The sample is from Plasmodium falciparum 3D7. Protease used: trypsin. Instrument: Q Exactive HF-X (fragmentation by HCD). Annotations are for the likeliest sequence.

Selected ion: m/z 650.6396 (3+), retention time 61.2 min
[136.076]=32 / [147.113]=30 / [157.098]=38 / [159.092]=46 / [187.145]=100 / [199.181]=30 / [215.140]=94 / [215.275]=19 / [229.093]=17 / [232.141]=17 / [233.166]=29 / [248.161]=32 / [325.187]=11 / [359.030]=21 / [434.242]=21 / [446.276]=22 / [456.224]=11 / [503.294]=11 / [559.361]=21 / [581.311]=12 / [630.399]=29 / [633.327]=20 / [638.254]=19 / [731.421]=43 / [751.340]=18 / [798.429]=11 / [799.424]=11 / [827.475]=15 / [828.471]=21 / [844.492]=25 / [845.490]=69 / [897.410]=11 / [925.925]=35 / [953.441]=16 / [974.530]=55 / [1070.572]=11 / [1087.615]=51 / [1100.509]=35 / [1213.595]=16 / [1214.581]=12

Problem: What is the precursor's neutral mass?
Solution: In daltons, 1948.897, from (m/z − 1.00728) × 3.

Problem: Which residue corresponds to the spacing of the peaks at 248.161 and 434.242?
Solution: The gap amounts to 186.081; the matching residue is tryptophan (W) at residue mass 186.079.

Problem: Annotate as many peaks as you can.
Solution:
m/z 147.113: y1
m/z 248.161: y2
m/z 434.242: y3
m/z 581.311: y4
m/z 953.441: y7
m/z 1100.509: y8
m/z 1213.595: y9
m/z 897.410: y14(2+)
m/z 925.925: y15(2+)
m/z 157.098: b2
m/z 159.092: W immonium

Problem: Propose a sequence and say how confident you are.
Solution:
* VGAENEHIFNEEFWTK (confidence 99%)

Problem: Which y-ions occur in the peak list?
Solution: y1, y2, y3, y4, y7, y8, y9, y14 and y15.

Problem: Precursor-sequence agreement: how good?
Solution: Theoretical m/z 650.6391; mass error +0.7 ppm.